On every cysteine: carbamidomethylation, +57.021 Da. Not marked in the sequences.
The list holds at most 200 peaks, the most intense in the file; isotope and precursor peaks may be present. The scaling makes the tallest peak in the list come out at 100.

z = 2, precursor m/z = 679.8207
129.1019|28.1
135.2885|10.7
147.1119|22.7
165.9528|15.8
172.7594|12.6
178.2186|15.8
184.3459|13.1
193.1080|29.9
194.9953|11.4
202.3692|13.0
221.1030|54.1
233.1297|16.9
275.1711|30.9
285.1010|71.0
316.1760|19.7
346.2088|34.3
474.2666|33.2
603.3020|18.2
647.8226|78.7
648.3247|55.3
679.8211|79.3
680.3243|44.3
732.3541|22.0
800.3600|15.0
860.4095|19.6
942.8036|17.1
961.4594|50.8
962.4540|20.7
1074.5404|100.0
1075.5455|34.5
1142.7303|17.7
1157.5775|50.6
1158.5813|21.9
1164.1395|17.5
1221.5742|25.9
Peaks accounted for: 147.1119 = y1+; 275.1711 = y3+; 346.2088 = y4+; 474.2666 = y5+; 603.3020 = y6+; 732.3541 = y7+; 860.4095 = y8+; 961.4594 = y9+; 1074.5404 = y10+; 1221.5742 = y11+; 285.1010 = b2+; 129.1019 = y1-H2O+; 1157.5775 = y11-CH4SO+; 221.1030 = b2-CH4SO+; 647.8226 = prec-CH4SO++; 679.8211 = prec++; 648.3247 = prec-CH4SO++ M+1; 680.3243 = prec++ M+1; 1075.5455 = y10+ M+1; 1158.5813 = y11-CH4SO+ M+1
Call: HM(ox)LTQEEQAGAK (99%)
Modified residues: oxidation on M2
Formula: C55H91N17O21S
Theoretical neutral mass: 1357.6296 Da
Precursor error: -2.0 ppm
Matched intensity: 78%
Bonds covered: 10 of 11
Protein: Peptidase, membrane zinc metallopeptidase, putative (Fjoh_0558, A5FMH1)
Observed mass: 1357.627 Da
Stretches of unproven order: G10-A11

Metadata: Source species: Flavobacterium johnsoniae UW101. The sample: strain: UW101; extract: SDS-PAGE gel bands, trypsin digest. Protease: trypsin. Instrument = Orbitrap Fusion Lumos.